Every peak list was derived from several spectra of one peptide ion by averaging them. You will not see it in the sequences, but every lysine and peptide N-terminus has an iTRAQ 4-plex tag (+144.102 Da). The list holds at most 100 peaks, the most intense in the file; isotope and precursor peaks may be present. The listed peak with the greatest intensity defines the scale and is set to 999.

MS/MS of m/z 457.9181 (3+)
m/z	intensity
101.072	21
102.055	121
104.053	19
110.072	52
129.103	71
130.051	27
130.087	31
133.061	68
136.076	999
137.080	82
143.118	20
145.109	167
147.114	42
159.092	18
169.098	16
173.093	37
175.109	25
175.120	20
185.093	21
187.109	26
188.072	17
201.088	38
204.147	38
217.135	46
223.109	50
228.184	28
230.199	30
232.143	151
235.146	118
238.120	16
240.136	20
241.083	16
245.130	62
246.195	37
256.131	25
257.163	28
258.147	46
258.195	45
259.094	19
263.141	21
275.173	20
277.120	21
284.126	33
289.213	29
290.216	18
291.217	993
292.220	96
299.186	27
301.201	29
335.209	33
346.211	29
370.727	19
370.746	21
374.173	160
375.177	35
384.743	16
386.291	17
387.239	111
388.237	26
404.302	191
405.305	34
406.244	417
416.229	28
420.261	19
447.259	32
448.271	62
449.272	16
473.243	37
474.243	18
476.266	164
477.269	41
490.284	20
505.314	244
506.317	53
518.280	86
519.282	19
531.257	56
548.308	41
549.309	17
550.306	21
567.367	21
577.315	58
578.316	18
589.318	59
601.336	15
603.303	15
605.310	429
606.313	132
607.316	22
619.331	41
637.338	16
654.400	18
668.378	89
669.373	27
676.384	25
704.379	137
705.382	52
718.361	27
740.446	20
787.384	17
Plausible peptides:
1. SPFEVYVDK 99%
Calculated mass: 1370.7326 Da | Explained intensity: 71% | Stretches of unproven order: P2-F3
Matched peaks:
mz,ion
291.217,y1
406.244,y2
505.314,y3
668.378,y4
232.143,b1
476.266,b3
605.310,b4
704.379,b5
388.237,y2-H2O
204.147,a1
301.201,a2
448.271,a3
577.315,a4
676.384,a5
217.135,int(PF-CO)
235.146,int(VY-CO)
245.130,int(PF)
263.141,int(VY)
277.120,int(FE)
374.173,int(PFE)
473.243,int(PFEV)
102.055,E immonium
136.076,Y immonium
145.109,tag ion
137.080,Y immonium isotope
292.220,y1 isotope
375.177,int(PFE) isotope
449.272,a3 isotope
474.243,int(PFEV) isotope
477.269,b3 isotope
506.317,y3 isotope
578.316,a4 isotope
606.313,b4 isotope
607.316,b4 2nd isotope
669.373,y4 isotope
705.382,b5 isotope

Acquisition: Sample organism: Plasmodium falciparum. The peptide ions were fragmented by HCD.